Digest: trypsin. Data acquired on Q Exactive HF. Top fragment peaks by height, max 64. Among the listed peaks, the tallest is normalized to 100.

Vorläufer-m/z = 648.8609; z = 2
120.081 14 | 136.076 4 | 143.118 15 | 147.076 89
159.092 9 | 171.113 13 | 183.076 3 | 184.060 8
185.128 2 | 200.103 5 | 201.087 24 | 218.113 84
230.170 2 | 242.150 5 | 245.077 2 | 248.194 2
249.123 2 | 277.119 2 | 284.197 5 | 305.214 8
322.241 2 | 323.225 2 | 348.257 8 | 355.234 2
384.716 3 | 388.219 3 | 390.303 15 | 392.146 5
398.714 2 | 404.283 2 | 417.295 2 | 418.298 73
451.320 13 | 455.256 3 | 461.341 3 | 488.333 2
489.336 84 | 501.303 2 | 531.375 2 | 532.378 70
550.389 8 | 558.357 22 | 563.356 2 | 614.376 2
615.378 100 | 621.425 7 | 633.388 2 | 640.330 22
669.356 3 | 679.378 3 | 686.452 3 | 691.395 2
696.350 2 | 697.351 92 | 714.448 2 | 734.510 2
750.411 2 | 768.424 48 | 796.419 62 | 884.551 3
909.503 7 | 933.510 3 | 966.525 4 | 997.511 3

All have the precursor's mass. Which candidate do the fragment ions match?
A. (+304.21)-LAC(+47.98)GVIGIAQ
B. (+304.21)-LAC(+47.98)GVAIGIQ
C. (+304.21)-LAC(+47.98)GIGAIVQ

Result: A, (+304.21)-LAC(+47.98)GVIGIAQ.

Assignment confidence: 90%
Fragment annotation: y1 147.076 | y2 218.113 | y4 388.219 | y5 501.303 | b1 418.298 | b2 489.336 | b3 640.330 | b4 697.351 | b5 796.419 | b6 909.503 | b7 966.525 | y2-H2O 200.103 | y2-NH3 201.087 | a1 390.303 | a2 461.341 | a4 669.356 | a5 768.424 | int(IG-CO) 143.118 | int(IG) 171.113 | int(IA) 185.128 | int(GIA) 242.150 | int(IGI) 284.197 | int(IGIA) 355.234 | intact tag 305.214